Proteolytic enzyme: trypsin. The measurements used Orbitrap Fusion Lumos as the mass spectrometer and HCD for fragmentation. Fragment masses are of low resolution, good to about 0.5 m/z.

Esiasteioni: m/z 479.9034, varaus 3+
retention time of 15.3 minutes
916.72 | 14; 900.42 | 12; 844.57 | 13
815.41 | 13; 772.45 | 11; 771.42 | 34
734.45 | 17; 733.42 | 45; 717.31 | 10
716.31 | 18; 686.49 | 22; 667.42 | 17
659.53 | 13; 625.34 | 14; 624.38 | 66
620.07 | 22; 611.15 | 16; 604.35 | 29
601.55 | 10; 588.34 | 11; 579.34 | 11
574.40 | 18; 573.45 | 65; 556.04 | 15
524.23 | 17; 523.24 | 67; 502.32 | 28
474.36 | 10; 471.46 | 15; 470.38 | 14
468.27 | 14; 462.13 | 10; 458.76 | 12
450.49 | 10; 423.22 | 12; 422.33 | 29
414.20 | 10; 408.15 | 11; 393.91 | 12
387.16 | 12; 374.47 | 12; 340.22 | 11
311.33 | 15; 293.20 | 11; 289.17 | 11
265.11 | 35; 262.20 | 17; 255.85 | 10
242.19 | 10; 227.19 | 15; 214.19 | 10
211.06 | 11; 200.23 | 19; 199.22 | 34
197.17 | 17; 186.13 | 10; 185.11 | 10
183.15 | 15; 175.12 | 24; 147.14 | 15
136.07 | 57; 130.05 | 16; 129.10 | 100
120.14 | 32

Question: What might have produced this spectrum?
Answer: YENDTEIAQAKR
Probability: 0.99

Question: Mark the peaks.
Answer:
m/z 175.12: y1
m/z 374.47: y3
m/z 502.32: y4
m/z 686.49: y6
m/z 815.41: y7
m/z 916.72: y8
m/z 458.76: y8++
m/z 293.20: b2
m/z 265.11: a2
m/z 573.45: y5 or y10++
m/z 136.07: Y immonium

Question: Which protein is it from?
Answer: Band 7 domain-containing protein (A0A913XN71), residues 205 to 216.

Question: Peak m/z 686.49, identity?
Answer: At m/z 686.49: y6, corresponding to the last 6 residues (IAQAKR), charge 1+.

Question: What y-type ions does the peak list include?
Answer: y1, y3, y4, y6, y7 and y8.

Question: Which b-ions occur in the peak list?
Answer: b2.